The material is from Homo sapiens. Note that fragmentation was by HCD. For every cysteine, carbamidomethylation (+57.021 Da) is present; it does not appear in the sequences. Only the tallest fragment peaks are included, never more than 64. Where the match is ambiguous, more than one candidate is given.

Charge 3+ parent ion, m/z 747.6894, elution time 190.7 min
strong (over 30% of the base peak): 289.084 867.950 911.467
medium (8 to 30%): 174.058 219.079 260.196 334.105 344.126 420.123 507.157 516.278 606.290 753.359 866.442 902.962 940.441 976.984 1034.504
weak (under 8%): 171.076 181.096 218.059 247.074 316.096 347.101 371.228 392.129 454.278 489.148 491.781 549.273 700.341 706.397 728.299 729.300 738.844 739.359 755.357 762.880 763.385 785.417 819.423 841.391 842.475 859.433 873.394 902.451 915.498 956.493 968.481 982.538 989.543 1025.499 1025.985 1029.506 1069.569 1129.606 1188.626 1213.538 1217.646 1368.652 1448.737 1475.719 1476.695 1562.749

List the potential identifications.
(ac)-MDMSPLRPQNYLFGCELK, 0.99

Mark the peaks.
b(1)+	174.058
int(GC)	218.059
int(MS)	219.079
int(DM)	247.074
y(2)+	260.196
b(2)+	289.084
int(DMS-H2O)	316.096
int(DMS)	334.105
int(GCE)	347.101
y(3)-H2O+	371.228
a(3)+	392.129
b(3)+	420.123
int(SPLR)	454.278
b(4)-H2O+	489.148
b(4)+	507.157
y(4)+	549.273
y(5)+	606.290
int(PLRPQN)	706.397
y(6)+	753.359
y(12)++	762.880
y(13)++	819.423
y(14)-NH3++	859.433
y(7)+	866.442
y(14)++	867.950
b(7)+	873.394
y(15)-NH3++	902.962
y(15)++	911.467
y(16)-NH3++	968.481
y(16)++	976.984
y(17)-H2O++	1025.499
y(17)-NH3++	1025.985
y(8)+	1029.506
y(17)++	1034.504
y(11)+	1368.652